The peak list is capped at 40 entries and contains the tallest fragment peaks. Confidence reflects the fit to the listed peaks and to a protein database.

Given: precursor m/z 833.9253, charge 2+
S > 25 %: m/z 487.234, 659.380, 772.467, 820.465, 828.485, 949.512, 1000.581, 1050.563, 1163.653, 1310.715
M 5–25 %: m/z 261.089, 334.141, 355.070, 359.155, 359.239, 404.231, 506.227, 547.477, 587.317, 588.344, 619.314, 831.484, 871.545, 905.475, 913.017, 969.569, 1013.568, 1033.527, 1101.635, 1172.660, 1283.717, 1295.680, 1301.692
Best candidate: SFMEATEVLAALGATR [very strong]
Error: -2.1 ppm; Explained intensity: 26%; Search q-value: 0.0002; Protein match: Uncharacterized protein (MXAN_3383, Q1D6Z3); Peptide ends: one end was not made by the enzyme; Stretches of unproven order: S1-M3, A11-L12, G13-R16
Fragment ions: y(4) (404.231); y(6) (588.344); y(7) (659.380); y(8) (772.467); y(9) (871.545); y(10) (1000.581); y(11) (1101.635); y(12) (1172.660); y(13)-H2O (1283.717); y(13) (1301.692)

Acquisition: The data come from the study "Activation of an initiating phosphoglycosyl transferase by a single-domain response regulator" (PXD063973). Sample source (organism): Myxococcus xanthus DK 1622. Recorded for this sample: strain: DK1622 background; material: cells. Digestion was done with trypsin. Tandem mass spectra were obtained on Orbitrap Exploris 480 by means of HCD fragmentation.